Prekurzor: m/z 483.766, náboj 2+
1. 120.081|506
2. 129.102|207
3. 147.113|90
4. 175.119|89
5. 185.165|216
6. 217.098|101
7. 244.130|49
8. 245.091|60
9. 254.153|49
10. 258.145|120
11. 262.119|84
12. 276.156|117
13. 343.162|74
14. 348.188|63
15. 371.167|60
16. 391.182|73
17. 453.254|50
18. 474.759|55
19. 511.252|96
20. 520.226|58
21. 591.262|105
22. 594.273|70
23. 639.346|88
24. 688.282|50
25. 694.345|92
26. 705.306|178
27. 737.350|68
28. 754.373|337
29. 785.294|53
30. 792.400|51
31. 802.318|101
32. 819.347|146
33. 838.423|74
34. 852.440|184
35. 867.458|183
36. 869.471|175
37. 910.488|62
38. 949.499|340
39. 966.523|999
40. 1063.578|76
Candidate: VIDKYSNK, 0.99
Elemental formula: C43H71N11O14
Share of listed intensity explained: 43%
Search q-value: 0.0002
Precursor neutral mass: 965.517 Da
Matched peaks:
1. 120.081|506 unknown
2. 129.102|207 y1-H2O
3. 147.113|90 y1
4. 175.119|89 unknown
5. 185.165|216 a2
6. 217.098|101 unknown
7. 244.130|49 y2-NH3
8. 245.091|60 unknown
9. 254.153|49 unknown
10. 258.145|120 unknown
11. 262.119|84 unknown
12. 276.156|117 unknown
13. 343.162|74 unknown
14. 348.188|63 y3
15. 371.167|60 unknown
16. 391.182|73 unknown
17. 453.254|50 unknown
18. 474.759|55 parent-H2O^2
19. 511.252|96 y4
20. 520.226|58 unknown
21. 591.262|105 unknown
22. 594.273|70 unknown
23. 639.346|88 y5
24. 688.282|50 unknown
25. 694.345|92 unknown
26. 705.306|178 unknown
27. 737.350|68 y6-NH3
28. 754.373|337 y6
29. 785.294|53 unknown
30. 792.400|51 unknown
31. 802.318|101 unknown
32. 819.347|146 unknown
33. 838.423|74 unknown
34. 852.440|184 unknown
35. 867.458|183 y7
36. 869.471|175 unknown
37. 910.488|62 unknown
38. 949.499|340 unknown
39. 966.523|999 parent
40. 1063.578|76 unknown
Likely interfering peptide: FNNAEDEK, charge 2, m/z 483.71; its peaks: b2 262.12, y2 276.16, y3 391.18, y4 520.23, y5 591.26, y6 705.31, y7 819.35

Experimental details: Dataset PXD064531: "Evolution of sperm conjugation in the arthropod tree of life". The sample: organism: Cuerna striata; material: spermatostyles (pooled from several males); extract: SDS-PAGE gel slice, in-gel tryptic digest; fraction: gel slice 3. Proteolysis: trypsin. Instrument: Orbitrap Fusion Lumos.